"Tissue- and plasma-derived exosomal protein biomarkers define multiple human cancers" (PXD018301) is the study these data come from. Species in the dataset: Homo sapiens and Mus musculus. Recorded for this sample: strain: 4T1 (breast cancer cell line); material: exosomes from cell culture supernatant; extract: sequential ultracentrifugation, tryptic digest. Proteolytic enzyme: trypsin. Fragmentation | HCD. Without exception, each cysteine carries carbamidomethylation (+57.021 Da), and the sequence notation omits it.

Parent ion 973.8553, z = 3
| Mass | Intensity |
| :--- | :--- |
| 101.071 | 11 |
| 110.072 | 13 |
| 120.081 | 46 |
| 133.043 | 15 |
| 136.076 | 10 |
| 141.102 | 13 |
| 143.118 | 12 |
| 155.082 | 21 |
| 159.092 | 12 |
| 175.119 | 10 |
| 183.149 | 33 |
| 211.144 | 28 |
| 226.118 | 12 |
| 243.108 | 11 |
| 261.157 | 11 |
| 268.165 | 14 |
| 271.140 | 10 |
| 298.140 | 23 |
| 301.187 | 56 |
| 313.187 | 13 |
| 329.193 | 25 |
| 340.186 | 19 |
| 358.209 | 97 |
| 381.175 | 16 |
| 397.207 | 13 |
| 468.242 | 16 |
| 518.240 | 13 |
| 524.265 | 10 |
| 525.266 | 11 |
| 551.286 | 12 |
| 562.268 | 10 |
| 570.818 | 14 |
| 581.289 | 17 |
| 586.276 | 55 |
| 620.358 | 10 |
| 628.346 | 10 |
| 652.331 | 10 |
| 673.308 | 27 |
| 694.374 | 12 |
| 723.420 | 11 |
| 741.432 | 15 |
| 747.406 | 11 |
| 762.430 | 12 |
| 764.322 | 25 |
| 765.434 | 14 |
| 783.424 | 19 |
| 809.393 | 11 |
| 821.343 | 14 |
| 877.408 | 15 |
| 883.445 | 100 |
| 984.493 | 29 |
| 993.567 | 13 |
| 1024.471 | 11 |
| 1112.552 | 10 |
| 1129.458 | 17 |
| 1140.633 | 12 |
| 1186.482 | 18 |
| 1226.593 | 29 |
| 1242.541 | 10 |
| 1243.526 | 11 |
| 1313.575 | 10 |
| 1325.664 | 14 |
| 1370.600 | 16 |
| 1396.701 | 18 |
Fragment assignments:
101.071	immonium Q
120.081	immonium F
133.043	immonium C(cam)
141.102	a2
175.119	y1
271.140	int. VGN
298.140	b3
329.193	y3
551.286	b6-H2O
586.276	y5
628.346	int. PLFVGN
652.331	b7-H2O
673.308	y6
783.424	b8
883.445	y8
984.493	y9
993.567	b10
1112.552	y10
1140.633	b11
1226.593	y11
1325.664	y12
1396.701	y13
Peptide: APEATVTLPLFVGNIAVNQTPLSPCPGR
Chance of being right: 0.99
Modified residues: only the fixed ones
Molecular formula: C130H211N35O39S
Monoisotopic mass: 2918.5324 Da
Error: +4.0 ppm
Matched intensity: 41%
Bond coverage: 14 of 27
Protein: Arrestin domain-containing protein 1 (Arrdc1, Q99KN1)
Protein positions: 270-297
Precursor neutral mass: 2918.544 Da